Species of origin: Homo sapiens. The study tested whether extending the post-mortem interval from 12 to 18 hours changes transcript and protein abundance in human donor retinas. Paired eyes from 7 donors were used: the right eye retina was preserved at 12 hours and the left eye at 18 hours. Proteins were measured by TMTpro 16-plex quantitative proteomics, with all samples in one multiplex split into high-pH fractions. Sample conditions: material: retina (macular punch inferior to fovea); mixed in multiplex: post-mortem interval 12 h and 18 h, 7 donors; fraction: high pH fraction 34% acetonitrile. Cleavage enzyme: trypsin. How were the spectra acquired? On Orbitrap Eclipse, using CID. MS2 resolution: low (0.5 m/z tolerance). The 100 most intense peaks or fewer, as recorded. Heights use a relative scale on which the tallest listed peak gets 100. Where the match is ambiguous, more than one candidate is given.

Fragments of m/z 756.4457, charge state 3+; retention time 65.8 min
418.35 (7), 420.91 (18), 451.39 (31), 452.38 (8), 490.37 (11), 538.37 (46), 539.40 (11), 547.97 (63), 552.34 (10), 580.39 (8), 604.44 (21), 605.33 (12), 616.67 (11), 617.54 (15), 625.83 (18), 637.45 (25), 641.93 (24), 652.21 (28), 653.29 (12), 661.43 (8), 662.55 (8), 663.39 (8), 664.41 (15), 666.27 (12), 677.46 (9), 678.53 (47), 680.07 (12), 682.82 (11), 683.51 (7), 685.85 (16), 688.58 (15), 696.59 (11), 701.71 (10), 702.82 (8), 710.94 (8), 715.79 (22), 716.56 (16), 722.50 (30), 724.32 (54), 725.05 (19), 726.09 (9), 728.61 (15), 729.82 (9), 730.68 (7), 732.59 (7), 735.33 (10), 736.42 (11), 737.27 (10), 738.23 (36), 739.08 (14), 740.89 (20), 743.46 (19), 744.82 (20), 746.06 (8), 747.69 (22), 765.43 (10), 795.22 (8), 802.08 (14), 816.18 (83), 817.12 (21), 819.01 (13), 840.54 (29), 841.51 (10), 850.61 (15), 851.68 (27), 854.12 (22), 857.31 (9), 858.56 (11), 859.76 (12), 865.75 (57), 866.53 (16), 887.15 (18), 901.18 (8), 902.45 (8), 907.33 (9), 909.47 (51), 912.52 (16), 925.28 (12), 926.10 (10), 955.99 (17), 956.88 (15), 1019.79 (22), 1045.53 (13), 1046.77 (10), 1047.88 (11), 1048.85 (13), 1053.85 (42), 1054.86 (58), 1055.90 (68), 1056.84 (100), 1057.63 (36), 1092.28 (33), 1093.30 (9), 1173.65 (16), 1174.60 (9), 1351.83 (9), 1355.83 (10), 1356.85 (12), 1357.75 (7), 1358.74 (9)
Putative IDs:
* (+304.21)-IK(+304.21)EDNFFQVSK(+304.21) | firm, 99%
Mods: a TMTpro tag on the N-terminus, a TMTpro tag on K2 and a TMTpro tag on K11 | Elemental formula: C86[13C]21H170N18[15N]6O28 | Error: +0.4 ppm | Bond coverage: 9 of 10 | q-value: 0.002 | From protein: Riboflavin kinase (RFK, Q969G6) | Observed mass: 2266.315 Da
Peak labels:
- 418.35: b1
- 451.39: y1
- 452.38: y1 M+1
- 490.37: b3 2+
- 538.37: y2
- 539.40: y2 M+1
- 547.97: b4 2+
- 637.45: y3
- 678.53: b6 2+
- 765.43: y4
- 816.18: b8 2+
- 850.61: b2
- 865.75: b9 2+
- 909.47: b10 2+
- 912.52: y5
- 1173.65: y7
- 1174.60: y7 M+1
- 1355.83: b6